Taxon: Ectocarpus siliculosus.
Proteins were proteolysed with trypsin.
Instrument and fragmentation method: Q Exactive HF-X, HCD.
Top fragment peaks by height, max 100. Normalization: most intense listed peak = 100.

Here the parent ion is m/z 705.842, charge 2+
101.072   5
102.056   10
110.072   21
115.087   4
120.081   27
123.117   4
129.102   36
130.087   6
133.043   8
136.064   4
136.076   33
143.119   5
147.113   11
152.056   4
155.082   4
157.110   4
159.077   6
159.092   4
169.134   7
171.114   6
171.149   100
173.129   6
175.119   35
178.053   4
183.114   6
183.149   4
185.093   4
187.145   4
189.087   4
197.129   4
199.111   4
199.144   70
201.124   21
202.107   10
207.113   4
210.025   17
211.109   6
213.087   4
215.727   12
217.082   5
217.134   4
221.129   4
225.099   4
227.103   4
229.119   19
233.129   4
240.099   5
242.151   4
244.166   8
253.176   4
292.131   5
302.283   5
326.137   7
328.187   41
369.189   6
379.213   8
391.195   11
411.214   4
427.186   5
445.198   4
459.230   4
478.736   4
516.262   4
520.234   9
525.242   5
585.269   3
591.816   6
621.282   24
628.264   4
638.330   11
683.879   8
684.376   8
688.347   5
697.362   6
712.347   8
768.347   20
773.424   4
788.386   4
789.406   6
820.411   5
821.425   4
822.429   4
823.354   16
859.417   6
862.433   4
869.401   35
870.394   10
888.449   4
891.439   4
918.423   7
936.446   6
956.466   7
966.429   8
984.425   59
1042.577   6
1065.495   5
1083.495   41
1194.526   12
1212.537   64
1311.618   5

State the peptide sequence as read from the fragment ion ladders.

The precursor appears at m/z 705.842 with charge 2+; its neutral mass is 1409.669 Da.

y ladder (C-terminus first), start = water + proton (19.018):
y1 175.119: +156.101 = R
y3 391.195: +216.076 = a gap consistent with D + T, or E + S
y4 520.234: +129.039 = E
y5 621.282: +101.048 = T
y6 768.347: +147.065 = F
y7 869.401: +101.054 = T
y8 984.425: +115.024 = D
y9 1083.495: +99.070 = V
y10 1212.537: +129.042 = E
y11 1311.618: +99.081 = V
From the last y ion up to MH+: 99.06 = V

From a start of one proton (1.007), the b ions read from the N-terminal end:
b2 199.144: +198.137 = a gap consistent with V + V
b3 328.187: +129.043 = E
b? 891.439: +563.252 = residues left unassigned

Together the steps give VVEVDTFTE(216.076 Da)R, with each open stretch written as its mass.

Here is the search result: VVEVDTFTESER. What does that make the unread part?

216.076 = SE (calculated 216.075)
Calculated mass 1409.667 Da; observed 1409.669 Da.

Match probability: 0.99
What each peak is: {"171.15": "a2", "199.14": "b2", "1212.54": "y10", "984.43": "y8", "1083.50": "y9", "328.19": "b3", "869.40": "y7", "175.12": "y1", "120.08": "immonium F", "621.28": "y5", "201.12": "int(VE-CO)", "768.35": "y6", "229.12": "int(VE)", "1194.53": "y10-H2O", "391.20": "y3", "102.06": "immonium E", "520.23": "y4", "966.43": "y8-H2O", "211.11": "int(VE-H2O)", "217.08": "int(DT)", "1065.50": "y9-H2O", "1311.62": "y11", "189.09": "int(DT-CO)", "157.11": "y1-H2O", "891.44": "b8"}